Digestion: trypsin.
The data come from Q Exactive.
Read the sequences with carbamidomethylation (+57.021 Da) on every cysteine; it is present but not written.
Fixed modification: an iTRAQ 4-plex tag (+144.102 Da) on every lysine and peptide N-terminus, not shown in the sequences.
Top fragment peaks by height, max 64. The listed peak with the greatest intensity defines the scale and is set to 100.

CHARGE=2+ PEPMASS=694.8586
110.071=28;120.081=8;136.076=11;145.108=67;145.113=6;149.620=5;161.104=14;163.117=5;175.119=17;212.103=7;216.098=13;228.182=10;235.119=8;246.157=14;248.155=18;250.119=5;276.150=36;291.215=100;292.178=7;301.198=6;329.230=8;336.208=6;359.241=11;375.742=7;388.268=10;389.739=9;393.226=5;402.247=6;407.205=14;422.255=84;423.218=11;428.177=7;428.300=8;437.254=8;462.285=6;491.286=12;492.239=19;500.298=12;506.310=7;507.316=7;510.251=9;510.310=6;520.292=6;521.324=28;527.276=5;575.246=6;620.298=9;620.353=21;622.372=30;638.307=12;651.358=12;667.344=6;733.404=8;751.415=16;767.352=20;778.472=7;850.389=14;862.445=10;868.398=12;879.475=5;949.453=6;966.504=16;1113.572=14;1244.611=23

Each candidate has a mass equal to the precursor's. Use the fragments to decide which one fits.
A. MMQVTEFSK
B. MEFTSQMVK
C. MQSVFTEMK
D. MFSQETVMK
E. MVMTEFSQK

MFSQETVMK, option D. Per candidate, the matched b and y ions number 3 for A, 5 for B, 4 for C, 14 for D and 4 for E.

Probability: 99%
Fragment assignments: 120.081 (imm(F)), 145.108 (cleaved tag), 216.098 (SQ internal), 248.155 (a1), 276.150 (b1), 291.215 (y1), 422.255 (y2), 423.218 (b2), 492.239 (b3-H2O), 510.251 (b3), 521.324 (y3), 620.298 (b4-H2O), 622.372 (y4), 638.307 (b4), 733.404 (y5-H2O), 751.415 (y5), 767.352 (b5), 850.389 (b6-H2O), 862.445 (y6-NH3), 868.398 (b6), 879.475 (y6), 949.453 (b7-H2O), 966.504 (y7), 1113.572 (y8)